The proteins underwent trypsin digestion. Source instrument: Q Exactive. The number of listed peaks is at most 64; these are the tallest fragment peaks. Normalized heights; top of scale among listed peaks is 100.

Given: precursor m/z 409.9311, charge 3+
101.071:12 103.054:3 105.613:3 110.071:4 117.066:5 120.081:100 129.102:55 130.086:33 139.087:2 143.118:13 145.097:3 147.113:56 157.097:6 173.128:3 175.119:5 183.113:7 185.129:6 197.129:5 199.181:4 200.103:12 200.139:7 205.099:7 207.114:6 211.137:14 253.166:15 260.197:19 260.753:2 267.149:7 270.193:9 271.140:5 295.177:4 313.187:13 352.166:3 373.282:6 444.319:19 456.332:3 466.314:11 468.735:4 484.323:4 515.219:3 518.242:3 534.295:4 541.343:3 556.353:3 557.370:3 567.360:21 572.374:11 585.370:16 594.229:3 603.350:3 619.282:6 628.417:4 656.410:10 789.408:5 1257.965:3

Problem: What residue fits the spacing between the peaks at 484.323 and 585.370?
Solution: The spacing comes out at 101.047. That corresponds to threonine (T), residue mass 101.048.

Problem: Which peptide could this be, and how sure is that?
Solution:
- IRLTTAQALIK - secure

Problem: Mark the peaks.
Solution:
mz,ion
147.113,y1
129.102,y1-H2O
130.086,y1-NH3
567.360,b5-H2O
260.197,y2
444.319,y4
585.370,b5
253.166,b2-NH3
313.187,int. QAL
101.071,imm(Q)
572.374,y5
466.314,b4-H2O
656.410,b6
270.193,b2
373.282,y3
271.140,int. AQA
484.323,b4
628.417,a6
541.343,b10++
456.332,a4